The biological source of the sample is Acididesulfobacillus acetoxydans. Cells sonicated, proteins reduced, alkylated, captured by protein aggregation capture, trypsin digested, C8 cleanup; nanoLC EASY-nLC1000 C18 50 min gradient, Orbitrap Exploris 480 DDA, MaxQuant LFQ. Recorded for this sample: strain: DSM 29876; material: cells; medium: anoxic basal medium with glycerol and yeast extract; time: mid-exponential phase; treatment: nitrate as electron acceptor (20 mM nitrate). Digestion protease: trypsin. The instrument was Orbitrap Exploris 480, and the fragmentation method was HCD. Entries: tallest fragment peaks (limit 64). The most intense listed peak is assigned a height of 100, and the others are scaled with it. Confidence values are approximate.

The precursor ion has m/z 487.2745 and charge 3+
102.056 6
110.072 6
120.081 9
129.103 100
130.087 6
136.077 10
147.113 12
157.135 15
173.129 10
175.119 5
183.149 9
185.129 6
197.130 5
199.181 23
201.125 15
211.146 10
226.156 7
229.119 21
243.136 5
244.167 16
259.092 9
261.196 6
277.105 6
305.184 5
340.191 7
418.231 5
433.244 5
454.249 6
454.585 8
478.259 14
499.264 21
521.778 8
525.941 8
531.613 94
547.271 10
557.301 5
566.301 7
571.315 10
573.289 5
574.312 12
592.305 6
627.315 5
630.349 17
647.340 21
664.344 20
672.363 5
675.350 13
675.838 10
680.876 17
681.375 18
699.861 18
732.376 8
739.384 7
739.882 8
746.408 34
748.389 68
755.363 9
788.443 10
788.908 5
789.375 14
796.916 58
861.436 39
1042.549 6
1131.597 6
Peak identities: immonium E 102.056, y1-H2O 129.103, y1-NH3 130.087, y1 147.113, a2 173.129, b2 201.125, y4 418.231, y12 3+ 454.249, y12 3+ isotope 454.585, y5 547.271, y10 2+ 566.301, b5 573.289, y11 2+ 630.349, b6 672.363, y12 2+ 680.876, y12 2+ isotope 681.375, y7 788.443, y10 1131.597
Interpretation: VTKEDVLKEAAEK
Probability correct: 0.90
Competing matches: none close
Modified residues: none | Intensity explained: 27% | Backbone bonds with an ion: 8 of 12 | From protein: Glutamine synthetase (DEACI_1897, A0A8S0VWU5) | Protein positions: 2-14 | Species: Acididesulfobacillus acetoxydans | Observed mass: 1458.802 Da | Order not shown by the fragments: E4-D5, L7-K8, A10-E12